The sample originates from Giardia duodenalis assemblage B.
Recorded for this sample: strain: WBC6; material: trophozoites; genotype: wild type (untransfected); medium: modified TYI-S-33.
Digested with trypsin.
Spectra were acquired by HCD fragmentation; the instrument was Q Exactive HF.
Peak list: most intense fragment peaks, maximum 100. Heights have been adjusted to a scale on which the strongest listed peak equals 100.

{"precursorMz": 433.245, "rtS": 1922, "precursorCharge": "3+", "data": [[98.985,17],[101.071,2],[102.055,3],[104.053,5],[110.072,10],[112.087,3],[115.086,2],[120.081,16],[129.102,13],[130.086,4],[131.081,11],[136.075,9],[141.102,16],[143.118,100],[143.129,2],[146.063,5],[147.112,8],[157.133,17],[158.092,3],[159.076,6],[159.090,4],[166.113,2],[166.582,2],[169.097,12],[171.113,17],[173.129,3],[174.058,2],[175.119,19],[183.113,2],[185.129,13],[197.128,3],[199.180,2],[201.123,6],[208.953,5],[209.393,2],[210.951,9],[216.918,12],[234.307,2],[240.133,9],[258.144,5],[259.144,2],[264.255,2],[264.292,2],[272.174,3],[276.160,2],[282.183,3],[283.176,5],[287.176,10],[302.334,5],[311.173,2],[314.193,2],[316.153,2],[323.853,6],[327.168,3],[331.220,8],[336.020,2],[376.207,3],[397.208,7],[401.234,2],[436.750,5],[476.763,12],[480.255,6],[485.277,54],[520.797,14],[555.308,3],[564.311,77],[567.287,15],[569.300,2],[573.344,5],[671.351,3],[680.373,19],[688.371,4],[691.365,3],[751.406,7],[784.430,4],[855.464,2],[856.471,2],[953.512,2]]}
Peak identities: y1 +R = 175.119 | y2 +R = 331.220 | y2^2+ = 166.113 | y4 +LE = 573.344 | y4^2+ = 287.176 | y5 +D = 688.371 | y6^2+ +L = 401.234 | y7^2+ +A = 436.750 | y8^2+ +P = 485.277 | y9^2+ +A = 520.797 | y10^2+ +S = 564.311 | b2 +GI = 171.113 | b3 +S = 258.144 | y1-NH3 = 158.092 | y2-NH3 = 314.193 | y5-NH3 = 671.351 | y6-NH3 = 784.430 | y7-NH3 = 855.464 | y8-NH3^2+ = 476.763 | y10-H2O^2+ = 555.308 | b3-H2O = 240.133 | b4-H2O = 311.173 | a2 = 143.118 | int(SA-CO) = 131.081 | int(AP-CO) = 141.102 | int(AL-CO) = 157.133 | int(SA) = 159.076 | int(AP) = 169.097 | int(IS-CO) = 173.129 | int(IS-H2O) = 183.113 | int(AL) = 185.129 | int(IS) = 201.123 | int(PAL) = 282.183 | int(SAPA) = 327.168 | int(PALD) = 397.208 | imm E = 102.055 | imm R-NH3 = 112.087
Proposed peptides:
#1 GISAPALDLERR	99%
Modifications: none | Chemical formula: C55H96N18O18 | Bonds covered: 9 of 11 | Order not shown by the fragments: G1-I2, L9-E10